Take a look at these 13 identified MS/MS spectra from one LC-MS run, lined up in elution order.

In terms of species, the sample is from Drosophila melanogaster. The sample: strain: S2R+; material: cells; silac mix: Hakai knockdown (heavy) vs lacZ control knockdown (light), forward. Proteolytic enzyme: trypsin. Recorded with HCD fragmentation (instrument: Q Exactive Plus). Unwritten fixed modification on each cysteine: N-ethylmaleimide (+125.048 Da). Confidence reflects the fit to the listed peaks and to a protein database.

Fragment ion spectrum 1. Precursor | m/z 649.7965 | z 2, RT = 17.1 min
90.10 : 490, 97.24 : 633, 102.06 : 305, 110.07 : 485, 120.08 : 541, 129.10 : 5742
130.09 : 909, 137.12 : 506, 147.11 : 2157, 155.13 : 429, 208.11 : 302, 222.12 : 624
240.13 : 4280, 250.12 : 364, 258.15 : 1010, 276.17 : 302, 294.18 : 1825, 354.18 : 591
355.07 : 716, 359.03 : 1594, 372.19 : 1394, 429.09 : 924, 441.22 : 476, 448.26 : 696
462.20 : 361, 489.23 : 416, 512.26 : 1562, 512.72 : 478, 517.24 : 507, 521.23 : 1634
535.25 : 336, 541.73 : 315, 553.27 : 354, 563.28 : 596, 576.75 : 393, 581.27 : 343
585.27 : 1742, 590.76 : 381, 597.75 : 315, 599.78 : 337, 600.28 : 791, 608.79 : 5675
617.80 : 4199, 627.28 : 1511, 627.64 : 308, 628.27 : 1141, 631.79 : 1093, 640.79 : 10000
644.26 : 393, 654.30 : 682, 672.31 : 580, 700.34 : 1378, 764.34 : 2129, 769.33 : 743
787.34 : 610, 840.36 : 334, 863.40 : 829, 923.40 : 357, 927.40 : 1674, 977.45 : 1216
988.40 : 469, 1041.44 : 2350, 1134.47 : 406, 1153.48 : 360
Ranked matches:
1. EKNYHDAM[Oxidation]FK 0.99
Modified residues: oxidation on M8
Precursor error: +1.8 ppm
Cleavages seen: 9 of 9
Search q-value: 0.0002
Protein: Eukaryotic translation initiation factor 3 subunit L (eIF3l, Q9VTU4)
Order not shown by the fragments: none
Fragment matches:
* 102.06 = a1
* 110.07 = imm. H
* 120.08 = imm. F
* 129.10 = y1-H2O
* 130.09 = y1-NH3
* 147.11 = y1
* 240.13 = b2-H2O
* 258.15 = b2
* 276.17 = y2-H2O
* 294.18 = y2
* 354.18 = b3-H2O
* 372.19 = b3
* 441.22 = y3
* 448.26 = y4-CH4SO
* 489.23 = y8-CH4SO++
* 512.26 = y4
* 512.72 = y8-NH3++
* 517.24 = b4-H2O
* 521.23 = y8++
* 535.25 = b4
* 553.27 = y9-CH4SO++
* 563.28 = y5-CH4SO
* 576.75 = b9++
* 585.27 = y9++
* 617.80 = prec-CH4SO++
* 627.28 = y5
* 640.79 = prec-H2O++
* 654.30 = b5-H2O
* 672.31 = b5
* 700.34 = y6-CH4SO
* 764.34 = y6
* 769.33 = b6-H2O
* 787.34 = b6
* 840.36 = b7-H2O
* 863.40 = y7-CH4SO
* 927.40 = y7
* 977.45 = y8-CH4SO
* 1041.44 = y8
* 1134.47 = b9-H2O

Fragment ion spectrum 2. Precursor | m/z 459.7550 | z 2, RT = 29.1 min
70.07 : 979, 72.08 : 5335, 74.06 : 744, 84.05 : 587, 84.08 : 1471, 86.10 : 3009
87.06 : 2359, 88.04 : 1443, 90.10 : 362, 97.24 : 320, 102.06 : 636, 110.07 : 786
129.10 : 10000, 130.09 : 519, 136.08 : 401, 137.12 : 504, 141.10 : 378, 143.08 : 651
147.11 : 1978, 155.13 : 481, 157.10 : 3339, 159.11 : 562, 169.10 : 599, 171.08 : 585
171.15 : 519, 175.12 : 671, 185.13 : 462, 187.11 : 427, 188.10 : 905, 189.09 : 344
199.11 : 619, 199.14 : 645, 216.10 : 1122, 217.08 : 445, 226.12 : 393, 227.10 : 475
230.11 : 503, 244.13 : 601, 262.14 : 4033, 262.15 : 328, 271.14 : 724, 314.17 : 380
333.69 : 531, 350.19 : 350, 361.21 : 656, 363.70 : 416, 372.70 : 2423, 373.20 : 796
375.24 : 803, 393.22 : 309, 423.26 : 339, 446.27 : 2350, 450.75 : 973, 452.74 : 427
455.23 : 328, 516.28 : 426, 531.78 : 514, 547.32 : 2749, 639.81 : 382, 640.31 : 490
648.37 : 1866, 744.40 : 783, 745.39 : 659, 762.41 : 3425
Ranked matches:
1. GVNTTALSR 0.99
Modified residues: none
Precursor error: +2.6 ppm
Cleavages seen: 7 of 8
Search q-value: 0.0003
Protein: V-type proton ATPase catalytic subunit A isoform 1 (Vha68-1, P48602)
Order not shown by the fragments: G1-V2
Fragment matches:
* 72.08 = imm. V
* 74.06 = imm. T
* 86.10 = imm. L/I
* 87.06 = imm. N
* 129.10 = a2
* 157.10 = b2
* 175.12 = y1
* 185.13 = AL internal
* 188.10 = NT-CO internal
* 216.10 = NT internal
* 262.15 = y2
* 271.14 = b3
* 372.70 = y7-H2O++
* 373.20 = y7-NH3++
* 375.24 = y3
* 446.27 = y4
* 450.75 = prec-H2O++
* 455.23 = b5-H2O
* 547.32 = y5
* 648.37 = y6
* 745.39 = y7-NH3
* 762.41 = y7

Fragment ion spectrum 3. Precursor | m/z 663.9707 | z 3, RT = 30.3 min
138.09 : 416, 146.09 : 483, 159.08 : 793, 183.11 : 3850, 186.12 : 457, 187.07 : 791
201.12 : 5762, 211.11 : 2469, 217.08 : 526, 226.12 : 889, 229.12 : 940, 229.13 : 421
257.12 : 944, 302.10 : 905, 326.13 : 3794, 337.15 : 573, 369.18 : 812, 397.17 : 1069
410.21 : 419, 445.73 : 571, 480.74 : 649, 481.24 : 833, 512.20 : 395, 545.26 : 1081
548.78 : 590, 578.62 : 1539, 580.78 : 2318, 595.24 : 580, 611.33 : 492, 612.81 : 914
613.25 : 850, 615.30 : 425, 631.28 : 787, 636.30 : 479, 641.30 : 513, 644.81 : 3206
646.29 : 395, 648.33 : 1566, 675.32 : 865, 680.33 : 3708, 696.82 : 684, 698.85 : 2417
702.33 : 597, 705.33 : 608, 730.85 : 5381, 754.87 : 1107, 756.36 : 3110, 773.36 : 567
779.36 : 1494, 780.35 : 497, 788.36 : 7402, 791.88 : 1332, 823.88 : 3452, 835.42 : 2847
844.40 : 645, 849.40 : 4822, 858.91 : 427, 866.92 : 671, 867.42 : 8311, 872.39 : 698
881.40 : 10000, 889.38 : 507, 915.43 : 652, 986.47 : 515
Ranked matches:
1. EVDADTAQAEREPQQM[Oxidation]R 0.99
Modified residues: oxidation on M16
Precursor error: +2.3 ppm
Cleavages seen: 10 of 16
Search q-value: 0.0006
Protein: Glucosidase 2 subunit beta (GCS2beta, Q9VJD1)
Order not shown by the fragments: E1-V2, R11-E12, P13-R17
Fragment matches:
* 159.08 = DA-CO internal
* 187.07 = DA internal
* 201.12 = a2
* 211.11 = b2-H2O
* 217.08 = DT internal
* 226.12 = PQ internal
* 229.12 = b2
* 229.13 = QQ-CO internal
* 257.12 = QQ internal
* 302.10 = DAD internal
* 326.13 = b3-H2O
* 397.17 = b4-H2O
* 480.74 = y7++
* 512.20 = b5-H2O
* 545.26 = y8++
* 548.78 = y9-CH4SO++
* 580.78 = y9++
* 611.33 = y5-CH4SO
* 612.81 = y10-CH4SO++
* 613.25 = b6-H2O
* 636.30 = y10-NH3++
* 644.81 = y10++
* 648.33 = y11-CH4SO++
* 675.32 = y5
* 680.33 = y11++
* 698.85 = y12-CH4SO++
* 730.85 = y12++
* 756.36 = y13-CH4SO++
* 779.36 = y13-H2O++
* 788.36 = y13++
* 791.88 = y14-CH4SO++
* 823.88 = y14++
* 849.40 = y15-CH4SO++
* 872.39 = y15-H2O++
* 881.40 = y15++

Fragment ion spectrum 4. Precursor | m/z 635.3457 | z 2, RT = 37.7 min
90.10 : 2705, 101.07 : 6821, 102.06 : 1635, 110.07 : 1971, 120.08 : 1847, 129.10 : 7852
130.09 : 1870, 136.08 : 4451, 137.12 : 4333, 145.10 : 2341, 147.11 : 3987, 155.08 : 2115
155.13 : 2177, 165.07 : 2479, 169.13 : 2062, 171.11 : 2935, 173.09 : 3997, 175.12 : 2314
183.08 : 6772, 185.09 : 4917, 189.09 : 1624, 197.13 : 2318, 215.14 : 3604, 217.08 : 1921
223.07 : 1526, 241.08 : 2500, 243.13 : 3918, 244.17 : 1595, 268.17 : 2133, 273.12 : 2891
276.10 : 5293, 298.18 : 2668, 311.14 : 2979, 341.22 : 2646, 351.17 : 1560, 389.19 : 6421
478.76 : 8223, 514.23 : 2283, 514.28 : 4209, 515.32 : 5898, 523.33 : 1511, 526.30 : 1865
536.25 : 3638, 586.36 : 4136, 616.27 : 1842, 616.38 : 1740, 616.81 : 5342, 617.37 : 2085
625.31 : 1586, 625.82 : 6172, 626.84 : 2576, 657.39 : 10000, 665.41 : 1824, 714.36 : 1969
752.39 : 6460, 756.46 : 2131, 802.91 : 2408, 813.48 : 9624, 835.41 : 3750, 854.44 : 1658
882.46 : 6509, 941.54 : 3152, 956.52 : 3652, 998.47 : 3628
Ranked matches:
1. ELAPVEDKVNR 0.90
Modified residues: none
Precursor error: +3.4 ppm
Cleavages seen: 4 of 10
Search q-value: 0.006
Protein: Karst, isoform E (kst, A8JNJ6)
Order not shown by the fragments: E1-L2, P4-K8, V9-N10
Fragment matches:
* 102.06 = a1
* 175.12 = y1
* 215.14 = a2
* 243.13 = b2
* 478.76 = y8++
* 514.28 = y9++
* 882.46 = b8
* 956.52 = y8

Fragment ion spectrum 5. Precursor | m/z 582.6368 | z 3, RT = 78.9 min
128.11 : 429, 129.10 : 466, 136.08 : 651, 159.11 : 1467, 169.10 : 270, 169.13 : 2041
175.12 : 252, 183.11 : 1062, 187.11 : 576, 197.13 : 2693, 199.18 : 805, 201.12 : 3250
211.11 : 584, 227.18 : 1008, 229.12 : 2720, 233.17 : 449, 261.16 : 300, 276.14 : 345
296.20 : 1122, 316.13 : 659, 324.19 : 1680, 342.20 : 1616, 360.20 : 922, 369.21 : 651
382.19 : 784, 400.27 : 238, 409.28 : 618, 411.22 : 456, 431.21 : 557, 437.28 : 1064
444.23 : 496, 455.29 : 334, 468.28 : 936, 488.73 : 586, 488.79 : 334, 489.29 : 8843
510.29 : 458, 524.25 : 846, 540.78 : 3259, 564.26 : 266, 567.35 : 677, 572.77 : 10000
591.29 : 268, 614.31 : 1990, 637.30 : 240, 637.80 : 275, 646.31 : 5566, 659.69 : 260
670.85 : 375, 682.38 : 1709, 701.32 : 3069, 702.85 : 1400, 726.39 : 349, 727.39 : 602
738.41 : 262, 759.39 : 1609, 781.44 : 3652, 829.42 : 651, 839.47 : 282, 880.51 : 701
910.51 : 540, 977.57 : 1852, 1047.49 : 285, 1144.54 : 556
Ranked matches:
1. EVLLFPAM[Oxidation]KPEDANR 0.99
Modified residues: oxidation on M8
Precursor error: +3.9 ppm
Cleavages seen: 10 of 14
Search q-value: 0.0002
Order not shown by the fragments: E1-V2, P10-D12, A13-N14
Fragment matches:
* 169.10 = PA internal
* 175.12 = y1
* 199.18 = LL-CO internal
* 201.12 = a2
* 211.11 = b2-H2O
* 227.18 = LL internal
* 229.12 = b2
* 233.17 = LF-CO internal
* 261.16 = LF internal
* 276.14 = M[Oxidation]K internal
* 316.13 = PAM[Oxidation] internal
* 324.19 = b3-H2O
* 342.20 = b3
* 360.20 = y3
* 437.28 = b4-H2O
* 444.23 = PAM[Oxidation]K internal
* 455.29 = b4
* 488.73 = y8++
* 524.25 = y9++
* 540.78 = y10-CH4SO++
* 564.26 = y10-NH3++
* 572.77 = y10++
* 614.31 = y11-CH4SO++
* 637.30 = y11-H2O++
* 637.80 = y11-H2O++ M+1
* 646.31 = y11++
* 670.85 = y12-CH4SO++
* 701.32 = y6
* 702.85 = y12++
* 727.39 = y13-CH4SO++
* 759.39 = y13++
* 829.42 = y7
* 1047.49 = y9
* 1144.54 = y10

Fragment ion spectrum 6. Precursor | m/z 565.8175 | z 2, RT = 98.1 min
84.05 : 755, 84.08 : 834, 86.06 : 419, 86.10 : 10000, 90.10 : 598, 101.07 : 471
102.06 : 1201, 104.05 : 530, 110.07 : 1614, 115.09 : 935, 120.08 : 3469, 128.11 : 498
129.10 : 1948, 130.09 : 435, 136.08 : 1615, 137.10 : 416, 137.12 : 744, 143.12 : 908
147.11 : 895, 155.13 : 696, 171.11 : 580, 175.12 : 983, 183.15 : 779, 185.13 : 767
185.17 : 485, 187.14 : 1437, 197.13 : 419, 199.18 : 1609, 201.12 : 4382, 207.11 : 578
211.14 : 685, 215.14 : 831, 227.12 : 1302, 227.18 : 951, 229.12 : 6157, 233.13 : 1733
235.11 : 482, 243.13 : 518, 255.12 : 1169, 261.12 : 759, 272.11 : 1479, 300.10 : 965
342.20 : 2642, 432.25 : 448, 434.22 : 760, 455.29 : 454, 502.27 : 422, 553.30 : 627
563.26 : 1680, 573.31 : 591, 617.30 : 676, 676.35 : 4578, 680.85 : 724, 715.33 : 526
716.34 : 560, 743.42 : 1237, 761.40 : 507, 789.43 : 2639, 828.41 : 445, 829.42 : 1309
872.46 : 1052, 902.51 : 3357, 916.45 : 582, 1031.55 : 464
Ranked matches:
1. VELILEQMR 0.99
Modified residues: none
Precursor error: +3.5 ppm
Cleavages seen: 7 of 8
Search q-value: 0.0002
Protein: GH11341p (Rpn5, Q9V3Z4)
Order not shown by the fragments: Q7-M8
Fragment matches:
* 84.05 = imm. E-H2O
* 86.10 = imm. L/I
* 101.07 = imm. Q
* 102.06 = imm. E
* 104.05 = imm. M
* 175.12 = y1
* 199.18 = LI-CO internal
* 201.12 = a2
* 215.14 = EL-CO internal
* 227.18 = LI internal
* 229.12 = b2
* 243.13 = EL internal
* 342.20 = b3
* 434.22 = y3
* 455.29 = b4
* 563.26 = y4
* 676.35 = y5
* 789.43 = y6
* 902.51 = y7
* 1031.55 = y8

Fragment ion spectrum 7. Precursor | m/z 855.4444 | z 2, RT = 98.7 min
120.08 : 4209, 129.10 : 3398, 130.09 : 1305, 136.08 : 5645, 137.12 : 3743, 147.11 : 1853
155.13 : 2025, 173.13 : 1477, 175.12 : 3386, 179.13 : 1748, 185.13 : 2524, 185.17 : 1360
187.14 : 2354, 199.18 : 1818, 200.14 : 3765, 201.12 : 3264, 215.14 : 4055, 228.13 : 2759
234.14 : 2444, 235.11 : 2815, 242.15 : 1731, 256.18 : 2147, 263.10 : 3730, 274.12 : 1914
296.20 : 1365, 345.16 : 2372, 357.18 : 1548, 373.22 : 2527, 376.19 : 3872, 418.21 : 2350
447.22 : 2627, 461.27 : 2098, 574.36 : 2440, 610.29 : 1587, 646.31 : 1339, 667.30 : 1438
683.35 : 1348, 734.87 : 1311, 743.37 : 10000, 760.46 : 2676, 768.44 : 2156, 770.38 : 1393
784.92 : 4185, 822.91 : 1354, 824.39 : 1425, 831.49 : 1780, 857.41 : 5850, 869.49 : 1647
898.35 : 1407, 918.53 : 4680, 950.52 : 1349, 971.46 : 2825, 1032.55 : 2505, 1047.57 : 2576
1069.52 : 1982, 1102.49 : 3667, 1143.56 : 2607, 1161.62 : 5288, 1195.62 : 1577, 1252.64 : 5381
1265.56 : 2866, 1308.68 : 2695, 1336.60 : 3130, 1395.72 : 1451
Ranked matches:
1. LSNSFNESASVLNLSK 0.99
Modified residues: none
Precursor error: +6.5 ppm
Cleavages seen: 12 of 15
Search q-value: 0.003
Protein: Mesoderm-expressed 2, isoform B (Mes2, Q9VNP3)
Order not shown by the fragments: L1-S2, S10-V11, N13-L14
Fragment matches:
* 120.08 = imm. F
* 129.10 = y1-H2O
* 130.09 = y1-NH3
* 147.11 = y1
* 173.13 = a2
* 201.12 = b2
* 234.14 = y2
* 461.27 = y4
* 574.36 = y5
* 760.46 = y7
* 831.49 = y8
* 918.53 = y9
* 1047.57 = y10
* 1161.62 = y11
* 1308.68 = y12
* 1395.72 = y13

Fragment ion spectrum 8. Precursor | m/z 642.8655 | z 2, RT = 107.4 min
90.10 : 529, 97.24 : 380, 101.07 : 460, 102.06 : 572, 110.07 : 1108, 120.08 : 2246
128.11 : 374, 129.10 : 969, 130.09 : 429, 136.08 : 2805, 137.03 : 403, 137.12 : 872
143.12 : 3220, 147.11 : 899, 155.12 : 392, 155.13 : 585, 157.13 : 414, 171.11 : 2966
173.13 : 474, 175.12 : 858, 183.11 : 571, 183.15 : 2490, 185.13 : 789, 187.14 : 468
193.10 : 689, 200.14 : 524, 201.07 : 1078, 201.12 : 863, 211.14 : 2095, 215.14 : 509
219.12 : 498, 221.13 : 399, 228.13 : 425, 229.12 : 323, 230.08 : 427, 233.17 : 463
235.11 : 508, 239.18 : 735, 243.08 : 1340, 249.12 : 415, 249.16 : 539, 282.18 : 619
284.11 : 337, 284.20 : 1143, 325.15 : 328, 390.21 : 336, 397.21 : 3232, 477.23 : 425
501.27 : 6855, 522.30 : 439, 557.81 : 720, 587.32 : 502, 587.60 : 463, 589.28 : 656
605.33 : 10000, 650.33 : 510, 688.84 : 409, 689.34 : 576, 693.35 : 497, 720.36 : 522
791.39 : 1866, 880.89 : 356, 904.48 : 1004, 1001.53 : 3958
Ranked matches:
1. GLLPLADPPYTK 0.99
Modified residues: none
Precursor error: +3.0 ppm
Cleavages seen: 7 of 11
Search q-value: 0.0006
Protein: LD47413p (CG6316, Q8SZY9)
Order not shown by the fragments: G1-L2, P8-T11
Fragment matches:
* 129.10 = y1-H2O
* 130.09 = y1-NH3
* 136.08 = imm. Y
* 143.12 = a2
* 147.11 = y1
* 157.13 = LA-CO internal
* 171.11 = b2
* 183.15 = LP-CO internal
* 185.13 = LA internal
* 211.14 = LP internal
* 282.18 = PLA internal
* 284.20 = b3
* 397.21 = PLAD internal
* 501.27 = y9++
* 557.81 = y10++
* 587.32 = y5-H2O
* 605.33 = y5
* 720.36 = y6
* 791.39 = y7
* 904.48 = y8
* 1001.53 = y9

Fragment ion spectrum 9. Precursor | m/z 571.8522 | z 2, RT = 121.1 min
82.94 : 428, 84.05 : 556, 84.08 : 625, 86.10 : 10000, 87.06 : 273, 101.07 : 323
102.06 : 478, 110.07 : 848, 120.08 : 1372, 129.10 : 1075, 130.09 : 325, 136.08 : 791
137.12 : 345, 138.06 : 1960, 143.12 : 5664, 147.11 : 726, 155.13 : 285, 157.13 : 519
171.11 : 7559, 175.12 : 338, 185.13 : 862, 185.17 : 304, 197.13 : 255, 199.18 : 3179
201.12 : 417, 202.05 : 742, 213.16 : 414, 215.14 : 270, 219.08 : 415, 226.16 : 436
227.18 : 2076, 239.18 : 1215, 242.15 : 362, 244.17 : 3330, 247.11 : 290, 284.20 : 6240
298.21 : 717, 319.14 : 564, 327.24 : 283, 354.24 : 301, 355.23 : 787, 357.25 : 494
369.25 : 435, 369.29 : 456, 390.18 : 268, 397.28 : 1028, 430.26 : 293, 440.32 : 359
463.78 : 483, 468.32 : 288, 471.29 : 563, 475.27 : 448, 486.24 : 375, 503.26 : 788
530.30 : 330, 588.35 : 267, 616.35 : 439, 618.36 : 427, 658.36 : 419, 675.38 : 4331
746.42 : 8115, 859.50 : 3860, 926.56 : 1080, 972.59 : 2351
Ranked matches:
1. AVLLAGFNLPK 0.99
Modified residues: none
Precursor error: +3.4 ppm
Cleavages seen: 9 of 10
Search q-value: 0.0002
Order not shown by the fragments: A1-V2
Fragment matches:
* 84.08 = imm. K-NH3
* 86.10 = imm. L/I
* 87.06 = imm. N
* 120.08 = imm. F
* 129.10 = y1-H2O
* 130.09 = y1-NH3
* 143.12 = a2
* 147.11 = y1
* 157.13 = LA-CO internal
* 171.11 = b2
* 185.13 = LA internal
* 185.17 = VL-CO internal
* 199.18 = LL-CO internal
* 213.16 = VL internal
* 226.16 = y2-H2O
* 227.18 = LL internal
* 242.15 = LAG internal
* 244.17 = y2
* 284.20 = b3
* 298.21 = LLA internal
* 319.14 = GFN internal
* 355.23 = LLAG internal
* 357.25 = y3
* 369.29 = a4
* 390.18 = AGFN internal
* 397.28 = b4
* 430.26 = y8++
* 440.32 = a5
* 468.32 = b5
* 471.29 = y4
* 618.36 = y5
* 658.36 = y6-NH3
* 675.38 = y6
* 746.42 = y7
* 859.50 = y8
* 972.59 = y9

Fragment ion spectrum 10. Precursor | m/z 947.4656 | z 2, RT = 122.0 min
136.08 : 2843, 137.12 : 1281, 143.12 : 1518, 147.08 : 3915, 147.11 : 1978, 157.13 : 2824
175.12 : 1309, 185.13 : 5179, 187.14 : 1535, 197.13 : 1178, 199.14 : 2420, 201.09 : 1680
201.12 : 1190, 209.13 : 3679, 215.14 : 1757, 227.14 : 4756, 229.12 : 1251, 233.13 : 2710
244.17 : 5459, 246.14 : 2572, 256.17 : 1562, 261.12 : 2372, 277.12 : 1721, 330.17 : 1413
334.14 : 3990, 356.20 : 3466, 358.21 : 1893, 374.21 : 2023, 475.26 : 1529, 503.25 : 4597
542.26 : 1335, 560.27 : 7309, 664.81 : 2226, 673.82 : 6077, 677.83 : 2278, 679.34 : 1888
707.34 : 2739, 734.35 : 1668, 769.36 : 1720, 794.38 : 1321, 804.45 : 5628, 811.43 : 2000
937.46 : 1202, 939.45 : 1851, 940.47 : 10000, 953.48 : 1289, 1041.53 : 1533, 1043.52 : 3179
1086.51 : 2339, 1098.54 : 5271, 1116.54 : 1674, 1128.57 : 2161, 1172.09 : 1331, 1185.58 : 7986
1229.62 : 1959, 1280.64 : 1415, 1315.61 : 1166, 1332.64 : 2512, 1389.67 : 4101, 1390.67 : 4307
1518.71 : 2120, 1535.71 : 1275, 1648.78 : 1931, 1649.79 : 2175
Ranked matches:
1. TLDFYSVQEHDTVLVQ 0.90
Modified residues: none
Precursor error: +0.5 ppm
Cleavages seen: 7 of 15
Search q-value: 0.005
Protein: Tubulin-specific chaperone E (Tbce, A1Z6J5)
Order not shown by the fragments: T1-L2, F4-Q8, H10-V13
Fragment matches:
* 136.08 = imm. Y
* 147.08 = y1
* 187.14 = a2
* 197.13 = b2-H2O
* 215.14 = b2
* 229.12 = y2-NH3
* 246.14 = y2
* 330.17 = b3
* 811.43 = y7
* 940.47 = y8
* 1535.71 = b13
* 1648.78 = b14
* 1649.79 = b14 M+1

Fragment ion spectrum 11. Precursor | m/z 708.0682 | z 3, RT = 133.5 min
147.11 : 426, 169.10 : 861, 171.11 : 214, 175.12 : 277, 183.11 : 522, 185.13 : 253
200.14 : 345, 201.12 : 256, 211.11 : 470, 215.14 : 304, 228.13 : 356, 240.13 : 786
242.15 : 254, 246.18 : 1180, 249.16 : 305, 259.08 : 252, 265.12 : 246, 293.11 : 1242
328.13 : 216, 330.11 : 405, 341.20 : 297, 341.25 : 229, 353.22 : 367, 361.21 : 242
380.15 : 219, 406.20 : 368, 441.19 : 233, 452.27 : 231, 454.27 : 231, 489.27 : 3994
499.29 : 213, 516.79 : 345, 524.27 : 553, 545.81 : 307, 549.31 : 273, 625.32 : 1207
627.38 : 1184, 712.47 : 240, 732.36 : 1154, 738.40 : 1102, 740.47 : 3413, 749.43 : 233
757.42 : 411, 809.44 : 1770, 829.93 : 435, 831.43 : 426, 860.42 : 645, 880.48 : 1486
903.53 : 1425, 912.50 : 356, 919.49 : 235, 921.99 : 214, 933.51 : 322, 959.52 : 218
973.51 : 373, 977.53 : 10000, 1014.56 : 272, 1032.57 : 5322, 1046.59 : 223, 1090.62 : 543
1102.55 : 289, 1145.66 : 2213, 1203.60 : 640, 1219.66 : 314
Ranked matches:
1. KLVSAGAIYELPAALTYDVK 0.99
Modified residues: none
Precursor error: +5.0 ppm
Cleavages seen: 14 of 19
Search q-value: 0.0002
Protein: alpha-glucosidase (CD98hc, A0A0B4KGE4)
Order not shown by the fragments: K1-V3, S4-A7
Fragment matches:
* 147.11 = y1
* 169.10 = PA internal
* 185.13 = AI internal
* 215.14 = LT internal
* 240.13 = PAA internal
* 242.15 = GAI internal
* 246.18 = y2
* 265.12 = TY internal
* 293.11 = YE internal
* 341.25 = b3
* 353.22 = LPAA internal
* 361.21 = y3
* 380.15 = TYD internal
* 406.20 = IYE internal
* 452.27 = b9++
* 454.27 = PAALT internal
* 489.27 = y9++
* 516.79 = b10++
* 524.27 = y4
* 545.81 = y10++
* 625.32 = y5
* 627.38 = b7
* 712.47 = a8
* 738.40 = y6
* 740.47 = b8
* 749.43 = b15++
* 809.44 = y7
* 880.48 = y8
* 903.53 = b9
* 959.52 = y9-H2O
* 977.53 = y9
* 1014.56 = b10-H2O
* 1032.57 = b10
* 1090.62 = y10
* 1145.66 = b11
* 1219.66 = y11

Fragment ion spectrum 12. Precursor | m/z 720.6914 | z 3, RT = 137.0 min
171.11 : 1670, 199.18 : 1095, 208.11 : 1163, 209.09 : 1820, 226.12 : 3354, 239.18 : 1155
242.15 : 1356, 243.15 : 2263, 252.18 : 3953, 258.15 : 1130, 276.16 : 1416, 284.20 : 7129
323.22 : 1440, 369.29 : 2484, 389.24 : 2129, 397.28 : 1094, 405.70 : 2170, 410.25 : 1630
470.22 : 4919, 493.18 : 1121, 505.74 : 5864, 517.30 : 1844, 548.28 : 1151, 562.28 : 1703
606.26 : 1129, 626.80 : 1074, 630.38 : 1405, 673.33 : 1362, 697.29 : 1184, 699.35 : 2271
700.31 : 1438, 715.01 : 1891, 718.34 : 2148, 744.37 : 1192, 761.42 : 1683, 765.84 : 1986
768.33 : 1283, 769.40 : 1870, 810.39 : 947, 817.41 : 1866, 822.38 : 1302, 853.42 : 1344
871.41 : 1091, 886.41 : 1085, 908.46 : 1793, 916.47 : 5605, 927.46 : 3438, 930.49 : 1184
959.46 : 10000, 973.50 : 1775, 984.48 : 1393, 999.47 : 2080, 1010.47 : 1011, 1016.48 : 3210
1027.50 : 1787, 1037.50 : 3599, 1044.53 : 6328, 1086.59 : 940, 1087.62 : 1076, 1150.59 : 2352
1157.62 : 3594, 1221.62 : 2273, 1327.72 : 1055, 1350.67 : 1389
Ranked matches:
1. KNPDAFHEAIEM[Oxidation]MLQLEK 0.98
Modified residues: oxidation on M12
Precursor error: +6.1 ppm
Cleavages seen: 14 of 17
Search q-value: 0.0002
Protein: GH11341p (Rpn5, Q9V3Z4)
Order not shown by the fragments: P3-D4, A5-F6, E17-K18
Fragment matches:
* 226.12 = b2-NH3
* 242.15 = LQ internal
* 243.15 = b2
* 258.15 = y2-H2O
* 276.16 = y2
* 389.24 = y3
* 405.70 = b7++
* 470.22 = b8++
* 505.74 = b9++
* 517.30 = y4
* 562.28 = b10++
* 626.80 = b11++
* 630.38 = y5
* 673.33 = b6
* 697.29 = PDAFHE internal
* 699.35 = prec-CH4SO+++
* 700.31 = b12++
* 715.01 = prec-NH3+++
* 744.37 = y12++
* 761.42 = y6
* 765.84 = b13++
* 810.39 = b7
* 822.38 = b14++
* 853.42 = y14++
* 886.41 = b15++
* 908.46 = y7
* 927.46 = y16-CH4SO++
* 959.46 = y16++
* 973.50 = y8-CH4SO
* 984.48 = y17-CH4SO++
* 1010.47 = b9
* 1016.48 = y17++
* 1037.50 = y8
* 1086.59 = y9-CH4SO
* 1150.59 = y9
* 1221.62 = y10
* 1350.67 = y11

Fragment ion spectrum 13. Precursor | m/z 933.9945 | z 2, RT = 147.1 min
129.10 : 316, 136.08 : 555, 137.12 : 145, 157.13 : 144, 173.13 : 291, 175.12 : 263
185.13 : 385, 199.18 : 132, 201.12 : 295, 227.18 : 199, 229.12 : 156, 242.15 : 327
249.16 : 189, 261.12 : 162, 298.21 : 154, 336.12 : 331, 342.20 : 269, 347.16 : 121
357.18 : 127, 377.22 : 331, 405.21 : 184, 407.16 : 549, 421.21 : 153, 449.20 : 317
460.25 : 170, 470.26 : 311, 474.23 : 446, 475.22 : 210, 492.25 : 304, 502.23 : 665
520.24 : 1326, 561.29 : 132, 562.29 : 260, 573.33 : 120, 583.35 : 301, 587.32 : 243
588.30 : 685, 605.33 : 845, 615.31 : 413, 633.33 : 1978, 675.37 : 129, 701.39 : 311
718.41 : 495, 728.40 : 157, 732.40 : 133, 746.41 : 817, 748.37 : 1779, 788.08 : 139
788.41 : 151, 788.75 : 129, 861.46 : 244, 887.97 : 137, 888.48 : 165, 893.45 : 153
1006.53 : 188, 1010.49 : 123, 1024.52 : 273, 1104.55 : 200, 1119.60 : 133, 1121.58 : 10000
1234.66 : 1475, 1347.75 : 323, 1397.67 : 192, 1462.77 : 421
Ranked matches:
1. LAGYDIIPYIPNSFQR 0.99
Modified residues: none
Precursor error: +3.7 ppm
Cleavages seen: 10 of 15
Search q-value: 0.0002
Protein: Phosphatidylinositol-3-phosphatase SAC1 (Sac1, Q9W0I6)
Order not shown by the fragments: L1-A2, P11-Q15
Fragment matches:
* 136.08 = imm. Y
* 157.13 = a2
* 175.12 = y1
* 185.13 = b2
* 199.18 = II-CO internal
* 201.12 = DI-CO internal
* 227.18 = II internal
* 229.12 = DI internal
* 242.15 = b3
* 261.12 = PY internal
* 336.12 = GYD internal
* 342.20 = DII internal
* 377.22 = a4
* 405.21 = b4
* 407.16 = AGYD internal
* 449.20 = GYDI internal
* 492.25 = a5
* 502.23 = b5-H2O
* 520.24 = b5
* 561.29 = y9++
* 605.33 = a6
* 615.31 = b6-H2O
* 633.33 = b6
* 718.41 = a7
* 728.40 = b7-H2O
* 746.41 = b7
* 748.37 = y6
* 861.46 = y7
* 1006.53 = b9
* 1024.52 = y8
* 1104.55 = y9-NH3
* 1119.60 = b10
* 1121.58 = y9
* 1234.66 = y10
* 1347.75 = y11
* 1462.77 = y12